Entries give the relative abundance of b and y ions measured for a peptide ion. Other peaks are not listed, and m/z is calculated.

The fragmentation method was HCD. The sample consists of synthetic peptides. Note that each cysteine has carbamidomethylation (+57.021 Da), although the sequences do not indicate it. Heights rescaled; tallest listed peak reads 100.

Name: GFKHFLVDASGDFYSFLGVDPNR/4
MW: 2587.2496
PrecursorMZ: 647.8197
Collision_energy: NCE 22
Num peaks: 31
175.1190 1 y1
193.6110 1 y3^2
300.6586 1 y5^2
329.1694 2 y6^2
385.7114 12 y7^2
386.2146 27 y3
415.2396 1 b7^2
459.2456 3 y8^2
472.7531 1 b8^2
501.2416 21 y4
502.7616 1 y9^2
528.9209 2 b14^3
551.7877 1 b10^2
557.9316 6 b15^3
600.3100 15 y5
606.9544 1 b16^3
637.8118 2 b12^2
644.6490 4 b17^3
657.3315 100 y6
663.6562 4 b18^3
711.3461 12 b13^2
730.4035 1 b6
770.4155 17 y7
792.8777 10 b14^2
805.3866 1 b22^3
836.3937 28 b15^2
909.9279 41 b16^2
917.4839 3 y8
966.4700 5 b17^2
994.9807 9 b18^2
1004.5160 2 y9

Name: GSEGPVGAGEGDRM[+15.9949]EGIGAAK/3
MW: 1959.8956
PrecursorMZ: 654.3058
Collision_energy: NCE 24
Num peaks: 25
145.0608 17 b2
147.1128 2 y1
218.1499 1 y2
274.1034 15 b3
331.1248 15 b4
346.2085 2 y4
428.1776 1 b5
474.7502 2 y9^2
516.3140 1 y6
527.2460 9 b6
532.2637 1 y10^2
560.7744 6 y11^2
584.2675 1 b7
625.2957 9 y12^2
653.8065 44 y13^2
655.3046 4 b8
689.3250 18 y14^2
712.3260 1 b9
717.8357 100 y15^2
767.3699 13 y16^2
815.8963 58 y17^2
841.3687 1 b10
844.4070 72 y18^2
908.9283 9 y19^2
948.4931 1 y9

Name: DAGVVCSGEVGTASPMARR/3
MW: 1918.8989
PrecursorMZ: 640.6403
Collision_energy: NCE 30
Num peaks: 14
175.1190 10 y1
187.0713 22 b2
244.0928 60 b3
343.1612 22 b4
442.2296 2 b5
473.7480 2 y9^2
523.2822 8 y10^2
616.3142 15 y12^2
659.8303 34 y13^2
739.8456 66 y14^2
789.3798 100 y15^2
838.9140 5 y16^2
867.4247 16 y17^2
946.4887 3 y9

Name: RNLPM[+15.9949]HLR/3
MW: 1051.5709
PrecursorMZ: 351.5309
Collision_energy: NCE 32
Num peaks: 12
175.1190 40 y1
213.1346 16 y3^2
241.1477 1 b4^2
271.1513 65 b2
288.2030 36 y2
335.1787 3 y5^2
384.2354 100 b3
425.2619 49 y3
481.2881 5 b4
572.2973 4 y4
628.3235 2 b5
669.3501 2 y5

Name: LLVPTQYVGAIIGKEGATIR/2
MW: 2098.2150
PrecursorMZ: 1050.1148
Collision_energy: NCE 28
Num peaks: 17
175.1190 2 y1
227.1754 12 b2
326.2438 2 b3
646.3519 2 y6
652.4028 2 b6
788.4463 2 y15^2
815.4662 4 b7
831.4683 10 y8
887.4965 100 y17^2
937.0307 17 y18^2
944.5524 6 y9
1057.6365 4 y10
1128.6736 2 y11
1185.6949 12 y12
1284.7634 9 y13
1447.8268 6 y14
1773.9857 4 y17

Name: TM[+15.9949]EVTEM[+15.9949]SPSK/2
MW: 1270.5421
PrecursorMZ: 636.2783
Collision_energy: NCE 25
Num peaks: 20
147.1128 5 y1
234.1448 3 y2
249.0903 60 b2
331.1976 20 y3
378.1329 41 b3
418.2296 13 y4
477.2014 36 b4
512.2368 1 y9^2
565.2650 12 y5
578.2490 10 b5
585.7545 14 y10^2
694.3076 16 y6
707.2916 1 b6
795.3553 81 y7
854.3270 5 b7
894.4237 40 y8
941.3591 5 b8
1023.4663 100 y9
1125.4438 3 b10
1170.5017 1 y10

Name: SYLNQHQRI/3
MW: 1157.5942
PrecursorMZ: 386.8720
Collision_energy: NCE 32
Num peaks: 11
132.1019 81 y1
251.1026 18 b2
277.1639 23 y4^2
288.2030 33 y2
398.2146 66 y6^2
416.2616 48 y3
454.7567 34 y7^2
536.2883 23 y8^2
553.3205 100 y4
681.3791 44 y5
795.4220 64 y6

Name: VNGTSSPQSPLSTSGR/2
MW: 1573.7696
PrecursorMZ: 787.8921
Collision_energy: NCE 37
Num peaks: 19
175.1190 9 y1
214.1186 16 b2
232.1404 4 y2
271.1401 10 b3
319.1725 8 y3
372.1878 2 b4
420.2201 8 y4
507.2521 14 y5
515.2698 5 y10^2
620.3362 4 y6
717.3890 47 y7
804.4210 34 y8
932.4796 10 y9
1029.5323 100 y10
1116.5643 26 y11
1203.5964 31 y12
1304.6440 4 y13
1343.6438 1 b14
1361.6655 10 y14

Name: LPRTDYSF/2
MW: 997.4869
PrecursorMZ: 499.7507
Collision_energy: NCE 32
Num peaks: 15
166.0863 100 y1
211.1441 1 b2
253.1183 40 y2
292.1635 7 b5^2
367.2452 3 b3
373.6952 1 b6^2
416.1816 1 y3
417.2112 3 b7^2
443.2087 1 y7^2
468.2929 1 b4
583.3198 88 b5
746.3832 65 b6
788.3574 8 y6
833.4152 57 b7
885.4101 39 y7

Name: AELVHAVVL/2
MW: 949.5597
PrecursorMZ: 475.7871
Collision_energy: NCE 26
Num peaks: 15
132.1019 56 y1
201.0870 21 b2
231.1703 30 y2
311.1714 3 b6^2
314.1711 5 b3
360.7056 9 b7^2
410.2398 2 b8^2
538.3348 4 y5
550.2984 8 b5
621.3355 34 b6
637.4032 5 y6
720.4039 100 b7
750.4872 16 y7
819.4723 59 b8
879.5298 2 y8

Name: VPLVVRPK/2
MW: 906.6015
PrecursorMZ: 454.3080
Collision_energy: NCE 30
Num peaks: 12
147.1128 9 y1
197.1284 14 b2
244.1656 5 y2
310.2125 9 b3
356.2474 3 y6^2
400.2667 2 y3
404.7738 100 y7^2
409.2809 3 b4
499.3351 16 y4
598.4035 35 y5
711.4875 33 y6
808.5403 11 y7

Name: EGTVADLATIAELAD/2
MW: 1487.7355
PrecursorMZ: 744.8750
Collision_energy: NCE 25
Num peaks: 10
134.0448 32 y1
205.0819 79 y2
318.1660 19 y3
518.2457 19 y5
686.3356 20 b7
757.3727 23 b8
858.4203 17 b9
971.5044 29 b10
1042.5415 26 b11
1171.5841 100 b12

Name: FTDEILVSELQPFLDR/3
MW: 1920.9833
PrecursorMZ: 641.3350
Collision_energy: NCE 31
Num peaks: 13
175.1190 16 y1
249.1234 3 b2
324.1792 17 y5^2
364.1503 3 b3
403.2299 4 y3
493.1929 4 b4
550.2984 4 y4
606.2770 6 b5
647.3511 100 y5
719.3610 6 b6
775.4097 16 y6
818.4294 5 b7
1104.5684 6 y9

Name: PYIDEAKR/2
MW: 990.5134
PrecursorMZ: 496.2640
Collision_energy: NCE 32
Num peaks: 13
175.1190 22 y1
261.1234 59 b2
303.2139 2 y2
366.2060 4 y6^2
374.2074 4 b3
374.2510 9 y3
447.7376 11 y7^2
489.2344 6 b4
503.2936 27 y4
618.3206 55 y5
689.3141 1 b6
731.4046 100 y6
894.4680 59 y7